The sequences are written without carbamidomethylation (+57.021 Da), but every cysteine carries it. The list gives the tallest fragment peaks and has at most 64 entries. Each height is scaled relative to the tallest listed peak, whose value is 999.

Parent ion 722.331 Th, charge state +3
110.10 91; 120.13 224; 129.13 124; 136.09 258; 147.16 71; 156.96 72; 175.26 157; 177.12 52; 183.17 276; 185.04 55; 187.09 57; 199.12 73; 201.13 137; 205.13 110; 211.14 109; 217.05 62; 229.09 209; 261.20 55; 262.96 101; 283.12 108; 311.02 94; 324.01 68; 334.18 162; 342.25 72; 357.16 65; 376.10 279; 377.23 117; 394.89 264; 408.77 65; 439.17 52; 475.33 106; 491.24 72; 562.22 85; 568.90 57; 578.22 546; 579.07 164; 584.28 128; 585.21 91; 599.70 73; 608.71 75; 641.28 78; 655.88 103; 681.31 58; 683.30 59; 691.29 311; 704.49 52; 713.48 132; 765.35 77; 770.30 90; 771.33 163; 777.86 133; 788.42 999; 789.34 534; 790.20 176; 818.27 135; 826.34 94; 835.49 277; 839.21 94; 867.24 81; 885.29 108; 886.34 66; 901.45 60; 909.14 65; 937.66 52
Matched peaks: 175.26 = y1, 376.10 = y3, 491.24 = y4, 578.22 = y5, 691.29 = y6, 788.42 = y7, 394.89 = y7^2, 901.45 = y8, 205.13 = b2, 334.18 = b3, 584.28 = b5, 641.28 = b6, 770.30 = b7, 885.29 = b8, 771.33 = y7-NH3, 187.09 = b2-H2O, 177.12 = a2, 110.10 = H immonium, 120.13 = F immonium, 136.09 = Y immonium, 579.07 = y5 isotope, 789.34 = y7 isotope, 886.34 = b8 isotope
Suggested sequence: GFEIHGEDYTDIPLSDSNR - 99%
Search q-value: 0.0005 | Neutral mass: 2163.971 Da

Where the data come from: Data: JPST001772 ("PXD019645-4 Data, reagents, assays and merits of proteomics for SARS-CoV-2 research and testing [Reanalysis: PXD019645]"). The peptides result from digestion with trypsin. Analysis was carried out on Orbitrap Fusion Lumos. Fragment m/z values are accurate only to about 0.5.